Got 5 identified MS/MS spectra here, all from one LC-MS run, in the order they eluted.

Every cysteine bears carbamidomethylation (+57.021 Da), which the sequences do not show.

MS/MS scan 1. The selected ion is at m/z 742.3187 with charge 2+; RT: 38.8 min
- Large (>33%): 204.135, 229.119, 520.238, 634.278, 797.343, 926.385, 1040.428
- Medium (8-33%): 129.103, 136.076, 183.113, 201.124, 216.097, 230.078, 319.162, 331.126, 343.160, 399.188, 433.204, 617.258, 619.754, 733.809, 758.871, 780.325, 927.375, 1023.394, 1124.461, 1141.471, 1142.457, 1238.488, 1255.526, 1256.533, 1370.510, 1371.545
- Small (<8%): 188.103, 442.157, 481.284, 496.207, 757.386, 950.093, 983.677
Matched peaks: {"y2 +GK": 204.135, "y3 +D": 319.162, "y4 +N": 433.204, "y5 +S": 520.238, "y6 +N": 634.278, "y7 +Y": 797.343, "y8 +E": 926.385, "y9 +N": 1040.428, "y10 +T": 1141.471, "y11 +N": 1255.526, "b2 +LD": 229.119, "b3 +N": 343.160, "y1-H2O": 129.103, "y6-NH3": 617.258, "y7-NH3": 780.325, "y9-NH3": 1023.394, "y10-NH3": 1124.461, "y11-NH3": 1238.488, "y11-NH3 2+": 619.754, "a2": 201.124, "precursor-NH3 2+": 733.809, "int NT-CO": 188.103, "int NT": 216.097, "int DN": 230.078, "int DNT": 331.126, "Y immonium": 136.076}
Best match: LDNTNEYNSNDGK
Confidence in the match: very strong, 99%

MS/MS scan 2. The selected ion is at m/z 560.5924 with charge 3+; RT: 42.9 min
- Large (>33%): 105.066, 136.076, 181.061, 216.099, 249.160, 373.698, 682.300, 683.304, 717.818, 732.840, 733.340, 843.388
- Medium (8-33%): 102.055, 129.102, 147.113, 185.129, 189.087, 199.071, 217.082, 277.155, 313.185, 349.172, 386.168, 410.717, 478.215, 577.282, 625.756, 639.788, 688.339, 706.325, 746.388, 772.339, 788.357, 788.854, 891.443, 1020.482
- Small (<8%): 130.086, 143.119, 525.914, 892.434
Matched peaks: {"y1 +K": 147.113, "y3 +SD": 349.172, "y4 +E": 478.215, "y5 +V": 577.282, "y6 +E": 706.325, "y8 +GK": 891.443, "y9 +E": 1020.482, "y11 2+ +EE": 639.788, "y12 2+ +S": 683.304, "y13 2+ +V": 732.840, "b2 +SQ": 216.099, "y1-H2O": 129.102, "y1-NH3": 130.086, "y14-NH3 2+": 788.357, "b2-NH3": 199.071, "E immonium": 102.055, "y13 2+ M+1": 733.340, "y14-NH3 2+ M+1": 788.854}
Best match: SQVSEEEGKEVESDK
Confidence in the match: very strong, 99%

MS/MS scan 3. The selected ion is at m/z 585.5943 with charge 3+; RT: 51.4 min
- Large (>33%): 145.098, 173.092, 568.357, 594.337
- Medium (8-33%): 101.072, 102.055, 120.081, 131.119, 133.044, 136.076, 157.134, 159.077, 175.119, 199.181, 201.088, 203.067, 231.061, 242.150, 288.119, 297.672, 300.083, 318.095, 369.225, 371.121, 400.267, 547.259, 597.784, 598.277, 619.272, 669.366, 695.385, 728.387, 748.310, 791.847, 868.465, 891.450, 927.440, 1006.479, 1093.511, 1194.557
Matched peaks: {"y1 +R": 175.119, "y3 +PK": 400.267, "y5 +PA": 568.357, "y6 +C": 728.387, "y7 +Y": 891.450, "y8 +D": 1006.479, "y9 +S": 1093.511, "y9 2+": 547.259, "y10 +T": 1194.557, "y10 2+": 597.784, "y14 2+": 791.847, "b2 +TA": 173.092, "b3 +D": 288.119, "a2": 145.098, "int SA": 159.077, "int DS": 203.067, "int DD": 231.061, "int DDS-H2O": 300.083, "int DDS": 318.095, "C(cam) immonium": 133.044, "Y immonium": 136.076}
Best match: TADDSATSDYCPAPKR
Confidence in the match: very strong, 99%

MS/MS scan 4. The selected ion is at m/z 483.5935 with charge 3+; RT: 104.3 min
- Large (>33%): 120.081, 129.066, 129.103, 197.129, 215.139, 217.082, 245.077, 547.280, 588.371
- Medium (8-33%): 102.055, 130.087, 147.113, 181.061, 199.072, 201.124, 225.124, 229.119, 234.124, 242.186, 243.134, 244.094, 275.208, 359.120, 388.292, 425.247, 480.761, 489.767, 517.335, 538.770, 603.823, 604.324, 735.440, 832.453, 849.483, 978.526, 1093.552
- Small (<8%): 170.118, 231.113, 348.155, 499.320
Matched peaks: {"y1 +K": 147.113, "y2 +K": 275.208, "y3 +L": 388.292, "y4 +E": 517.335, "y5 +A": 588.371, "y6 +F": 735.440, "y7 +N": 849.483, "y7 2+": 425.247, "y8 +E": 978.526, "y8 2+": 489.767, "y9 +D": 1093.552, "y9 2+": 547.280, "y10 2+ +I": 603.823, "b2 +EI": 243.134, "y1-H2O": 129.103, "y1-NH3": 130.087, "y4-H2O": 499.320, "y7-NH3": 832.453, "y8-H2O 2+": 480.761, "y9-NH3 2+": 538.770, "b2-H2O": 225.124, "a1": 102.055, "a2": 215.139, "int ID-CO": 201.124, "int DE-CO": 217.082, "int ID": 229.119, "int LK": 242.186, "int EN": 244.094, "int DE": 245.077, "int FAE": 348.155, "int DEN": 359.120, "F immonium": 120.081, "y10 2+ M+1": 604.324}
Best match: EIIDENFAELKK
Confidence in the match: very strong, 99%

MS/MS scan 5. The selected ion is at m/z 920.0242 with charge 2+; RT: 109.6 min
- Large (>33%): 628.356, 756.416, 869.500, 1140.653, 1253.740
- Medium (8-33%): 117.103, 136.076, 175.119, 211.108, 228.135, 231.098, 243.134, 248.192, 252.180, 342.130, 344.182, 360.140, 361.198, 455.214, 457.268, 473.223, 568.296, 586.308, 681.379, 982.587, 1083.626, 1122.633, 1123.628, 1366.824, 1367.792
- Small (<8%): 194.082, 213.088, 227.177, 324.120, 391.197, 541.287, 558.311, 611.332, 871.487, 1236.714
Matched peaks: {"y1 +R": 175.119, "y2 +W": 361.198, "y5 +PAV": 628.356, "y7 +LQ": 869.500, "y8 +L": 982.587, "y10 +GT": 1140.653, "y11 +L": 1253.740, "y12 +L": 1366.824, "b2 +ET": 231.098, "b3 +E": 360.140, "b4 +L": 473.223, "b5 +L": 586.308, "b7 +LG": 756.416, "b10 +TLL": 1083.626, "y5-NH3": 611.332, "y10-H2O": 1122.633, "y10-NH3": 1123.628, "y11-NH3": 1236.714, "b2-H2O": 213.088, "b3-H2O": 342.130, "b4-H2O": 455.214, "b5-H2O": 568.296, "b6-H2O": 681.379, "a5": 558.311, "int LL": 227.177, "int EL": 243.134, "int TEL": 344.182, "int TELL": 457.268}
Best match: ETELLLGTLLQPAVWR
Confidence in the match: very strong, 99%

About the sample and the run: The origin of the sample is Homo sapiens. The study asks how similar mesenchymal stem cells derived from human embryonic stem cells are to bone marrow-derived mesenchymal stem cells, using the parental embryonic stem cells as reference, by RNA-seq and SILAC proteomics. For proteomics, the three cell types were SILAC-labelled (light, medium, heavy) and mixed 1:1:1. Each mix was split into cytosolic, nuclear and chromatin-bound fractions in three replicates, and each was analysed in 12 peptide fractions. Recorded for this sample: material: cultured cells; method: SILAC triplex (light, medium, heavy), Q Exactive HCD DDA; mixed cell types: embryonic stem cells, embryonic stem cell-derived MSC, bone marrow-derived MSC; extract: nuclear protein fraction; fraction: 1. Protease for the digest: trypsin. Fragmentation was carried out by HCD.